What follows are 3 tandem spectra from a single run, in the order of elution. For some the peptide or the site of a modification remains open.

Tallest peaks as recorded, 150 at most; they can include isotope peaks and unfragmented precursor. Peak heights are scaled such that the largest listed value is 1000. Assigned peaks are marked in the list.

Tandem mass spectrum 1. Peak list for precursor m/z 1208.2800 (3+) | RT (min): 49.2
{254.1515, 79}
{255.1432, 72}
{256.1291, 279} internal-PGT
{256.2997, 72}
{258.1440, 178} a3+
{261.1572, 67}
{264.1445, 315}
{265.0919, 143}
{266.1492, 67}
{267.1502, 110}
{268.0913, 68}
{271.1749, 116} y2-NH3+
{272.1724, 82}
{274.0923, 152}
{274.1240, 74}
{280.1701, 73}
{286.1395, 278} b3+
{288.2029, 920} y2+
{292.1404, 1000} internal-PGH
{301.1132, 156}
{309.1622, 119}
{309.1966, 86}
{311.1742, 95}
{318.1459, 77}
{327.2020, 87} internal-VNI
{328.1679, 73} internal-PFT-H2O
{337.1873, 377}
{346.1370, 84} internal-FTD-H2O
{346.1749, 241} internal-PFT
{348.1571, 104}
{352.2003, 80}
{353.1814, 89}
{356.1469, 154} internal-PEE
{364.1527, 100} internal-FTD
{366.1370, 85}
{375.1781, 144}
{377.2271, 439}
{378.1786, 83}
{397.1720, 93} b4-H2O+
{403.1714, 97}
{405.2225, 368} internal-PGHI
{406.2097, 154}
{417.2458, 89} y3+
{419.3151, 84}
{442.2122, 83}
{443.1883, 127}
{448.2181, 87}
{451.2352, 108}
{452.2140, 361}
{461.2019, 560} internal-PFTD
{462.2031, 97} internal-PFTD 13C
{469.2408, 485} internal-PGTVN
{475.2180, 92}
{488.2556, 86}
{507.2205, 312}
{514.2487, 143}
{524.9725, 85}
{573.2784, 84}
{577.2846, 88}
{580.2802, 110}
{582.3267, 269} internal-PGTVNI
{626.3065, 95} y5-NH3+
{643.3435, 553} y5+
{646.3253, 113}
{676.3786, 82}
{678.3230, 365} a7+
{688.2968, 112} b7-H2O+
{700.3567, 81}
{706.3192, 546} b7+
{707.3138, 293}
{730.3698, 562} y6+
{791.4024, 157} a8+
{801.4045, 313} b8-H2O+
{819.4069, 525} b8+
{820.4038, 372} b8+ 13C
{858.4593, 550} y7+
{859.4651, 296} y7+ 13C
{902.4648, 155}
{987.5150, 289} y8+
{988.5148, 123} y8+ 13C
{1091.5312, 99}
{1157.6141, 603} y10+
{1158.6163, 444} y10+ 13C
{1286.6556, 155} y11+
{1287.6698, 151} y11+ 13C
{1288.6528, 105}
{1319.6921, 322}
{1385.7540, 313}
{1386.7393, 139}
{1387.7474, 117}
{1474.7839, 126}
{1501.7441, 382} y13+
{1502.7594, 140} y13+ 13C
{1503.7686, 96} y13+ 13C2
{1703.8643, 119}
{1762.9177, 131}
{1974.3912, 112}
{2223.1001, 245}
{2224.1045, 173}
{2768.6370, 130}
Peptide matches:
  DGIEPGHIPGTVNIPFTDFLSQEGLEKSPEEIR at M+1 0.90
Molecular formula: C161H249N41O54
Matched intensity: 60%
Measured neutral mass: 3621.818 Da (M+1 peak)

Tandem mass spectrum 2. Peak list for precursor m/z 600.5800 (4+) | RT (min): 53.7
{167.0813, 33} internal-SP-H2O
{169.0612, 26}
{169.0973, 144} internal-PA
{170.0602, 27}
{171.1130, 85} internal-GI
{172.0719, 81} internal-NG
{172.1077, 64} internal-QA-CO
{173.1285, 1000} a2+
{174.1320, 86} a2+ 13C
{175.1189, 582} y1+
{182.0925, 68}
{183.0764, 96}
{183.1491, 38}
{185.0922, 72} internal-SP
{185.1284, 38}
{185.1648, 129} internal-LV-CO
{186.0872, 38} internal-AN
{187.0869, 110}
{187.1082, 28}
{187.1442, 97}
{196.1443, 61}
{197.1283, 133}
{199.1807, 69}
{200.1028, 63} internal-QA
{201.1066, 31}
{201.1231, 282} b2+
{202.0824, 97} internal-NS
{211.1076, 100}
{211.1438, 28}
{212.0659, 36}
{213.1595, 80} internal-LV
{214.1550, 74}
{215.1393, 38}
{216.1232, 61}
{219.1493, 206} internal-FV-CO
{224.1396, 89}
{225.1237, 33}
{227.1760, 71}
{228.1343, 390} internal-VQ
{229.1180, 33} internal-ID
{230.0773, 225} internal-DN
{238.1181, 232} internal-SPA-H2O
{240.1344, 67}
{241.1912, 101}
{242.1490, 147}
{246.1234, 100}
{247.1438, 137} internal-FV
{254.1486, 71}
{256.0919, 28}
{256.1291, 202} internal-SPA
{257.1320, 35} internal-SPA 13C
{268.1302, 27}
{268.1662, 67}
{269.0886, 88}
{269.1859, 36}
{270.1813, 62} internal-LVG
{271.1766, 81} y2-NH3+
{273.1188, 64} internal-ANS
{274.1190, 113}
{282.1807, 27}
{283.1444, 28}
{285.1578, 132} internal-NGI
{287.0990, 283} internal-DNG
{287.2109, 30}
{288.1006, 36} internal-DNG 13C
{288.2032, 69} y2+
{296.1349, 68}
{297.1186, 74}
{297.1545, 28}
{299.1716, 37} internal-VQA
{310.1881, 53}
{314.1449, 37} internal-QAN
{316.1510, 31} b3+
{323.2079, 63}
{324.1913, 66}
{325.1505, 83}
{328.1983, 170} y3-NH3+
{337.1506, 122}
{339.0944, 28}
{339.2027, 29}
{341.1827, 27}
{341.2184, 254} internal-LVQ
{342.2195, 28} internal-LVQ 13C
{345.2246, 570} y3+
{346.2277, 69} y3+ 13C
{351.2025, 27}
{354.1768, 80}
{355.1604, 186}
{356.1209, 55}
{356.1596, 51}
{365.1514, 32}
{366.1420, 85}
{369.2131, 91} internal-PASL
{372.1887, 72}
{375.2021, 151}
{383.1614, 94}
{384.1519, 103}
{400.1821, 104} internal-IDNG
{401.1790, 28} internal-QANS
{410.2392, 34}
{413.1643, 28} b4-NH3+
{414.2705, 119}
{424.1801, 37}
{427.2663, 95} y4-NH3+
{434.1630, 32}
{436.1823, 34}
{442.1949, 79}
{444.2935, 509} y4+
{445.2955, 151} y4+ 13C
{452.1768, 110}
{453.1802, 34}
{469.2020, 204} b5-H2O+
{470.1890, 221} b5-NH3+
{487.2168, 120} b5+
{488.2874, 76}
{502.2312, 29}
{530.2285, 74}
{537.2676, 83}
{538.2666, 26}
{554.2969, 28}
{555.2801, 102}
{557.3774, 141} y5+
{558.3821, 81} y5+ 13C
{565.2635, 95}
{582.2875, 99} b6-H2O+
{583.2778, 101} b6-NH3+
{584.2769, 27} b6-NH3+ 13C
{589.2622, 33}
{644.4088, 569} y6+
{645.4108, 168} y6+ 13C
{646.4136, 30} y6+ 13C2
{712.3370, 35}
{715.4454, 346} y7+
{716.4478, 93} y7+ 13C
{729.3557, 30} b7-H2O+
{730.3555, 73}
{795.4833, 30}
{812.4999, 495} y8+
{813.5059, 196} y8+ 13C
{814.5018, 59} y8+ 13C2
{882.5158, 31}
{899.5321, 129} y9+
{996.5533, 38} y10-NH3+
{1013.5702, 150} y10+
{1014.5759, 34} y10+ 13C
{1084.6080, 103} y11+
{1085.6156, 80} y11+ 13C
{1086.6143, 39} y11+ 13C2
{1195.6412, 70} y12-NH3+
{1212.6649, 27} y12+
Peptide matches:
  SIDNGIFVQ(deam)LVQANSPASLVGLR 0.45
  SIDNGIFVQLVQ(deam)ANSPASLVGLR 0.25
  SIDNGIFVQLVQANSPASLVGLR at M+1 0.25
Measured neutral mass: 2398.291 Da

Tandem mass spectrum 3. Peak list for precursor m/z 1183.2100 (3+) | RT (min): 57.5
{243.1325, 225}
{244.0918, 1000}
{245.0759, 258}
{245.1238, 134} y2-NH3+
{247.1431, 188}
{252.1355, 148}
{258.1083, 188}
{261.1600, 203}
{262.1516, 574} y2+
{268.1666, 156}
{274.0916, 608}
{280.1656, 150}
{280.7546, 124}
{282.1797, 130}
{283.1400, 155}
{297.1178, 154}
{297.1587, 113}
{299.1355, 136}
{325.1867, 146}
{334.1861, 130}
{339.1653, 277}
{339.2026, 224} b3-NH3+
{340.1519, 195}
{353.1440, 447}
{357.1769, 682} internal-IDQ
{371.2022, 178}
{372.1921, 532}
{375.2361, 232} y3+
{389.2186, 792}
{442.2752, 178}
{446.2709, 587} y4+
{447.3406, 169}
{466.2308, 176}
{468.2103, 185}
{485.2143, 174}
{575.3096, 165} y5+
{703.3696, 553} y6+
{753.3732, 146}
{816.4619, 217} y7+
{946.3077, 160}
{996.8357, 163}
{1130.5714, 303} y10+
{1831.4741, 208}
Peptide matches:
  QVKIDQIEDLQDQLEDMMEDANEIQEALSR at M+1 0.15
  QVKIDQIEDLQDQ(deam)LEDMMEDANEIQEALSR 0.15
  QVKIDQIEDLQ(deam)DQLEDMMEDANEIQEALSR 0.10
  QVKIDQ(deam)IEDLQDQLEDMMEDANEIQEALSR 0.10
Measured neutral mass: 3546.608 Da (M+1 peak)

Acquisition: The sample was obtained from Homo sapiens. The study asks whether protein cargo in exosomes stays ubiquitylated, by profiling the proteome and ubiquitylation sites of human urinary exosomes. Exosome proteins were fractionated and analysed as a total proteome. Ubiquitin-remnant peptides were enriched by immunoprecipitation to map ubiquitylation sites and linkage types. Sample conditions: material: urinary exosomes. The digest was prepared with trypsin. Fragmentation type: HCD.